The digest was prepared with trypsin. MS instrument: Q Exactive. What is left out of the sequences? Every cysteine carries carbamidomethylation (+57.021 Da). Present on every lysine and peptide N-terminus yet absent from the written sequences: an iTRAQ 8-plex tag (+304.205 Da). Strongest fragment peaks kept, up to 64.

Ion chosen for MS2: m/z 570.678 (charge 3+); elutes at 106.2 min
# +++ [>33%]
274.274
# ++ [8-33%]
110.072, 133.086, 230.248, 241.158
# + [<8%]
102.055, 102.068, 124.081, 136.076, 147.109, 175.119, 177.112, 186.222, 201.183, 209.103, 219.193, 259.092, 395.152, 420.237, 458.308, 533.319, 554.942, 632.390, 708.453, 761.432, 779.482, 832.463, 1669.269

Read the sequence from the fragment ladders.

A neutral mass of 1709.012 Da follows from the precursor at m/z 570.678 with charge 3+.

y fragments, read from the C-terminus, starting with one water and one proton (19.018):
y1 175.119: +156.101 = R
y(n) 458.308: +283.189 = a stretch that the mass alone does not identify
y(n) 708.453: +250.145 = a gap that may be H + L/I (this step gives no order)
y(n) 779.482: +71.029 = A
From the last y ion up to MH+: 930.54 = a stretch that the mass alone does not identify

b series | from N-terminus | start H+ (1.007):
b1 420.237: +419.230 = D with the terminal +304.21
b2 533.319: +113.082 = L/I
b3 632.390: +99.071 = V
b4 761.432: +129.042 = E
b5 832.463: +71.031 = A

Given the precursor mass, the b ion at 832.463 and the y ion at 779.482 break bonds that are 99.08 apart: V

Combined: DLVEAVA[250.145][283.189]R. These steps give only the mass of each gap. I and L are not distinguished.

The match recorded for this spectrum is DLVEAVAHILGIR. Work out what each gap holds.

250.145 = HI (calculated 250.143)
283.189 = LGI (calculated 283.190)
Calculated mass 1709.014 Da; observed 1709.012 Da.

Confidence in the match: 99%
Marked peaks: 102.055 -> immonium E, 110.072 -> immonium H, 175.119 -> y1, 420.237 -> b1, 458.308 -> y4, 533.319 -> b2, 632.390 -> b3, 708.453 -> y6, 761.432 -> b4, 779.482 -> y7, 832.463 -> b5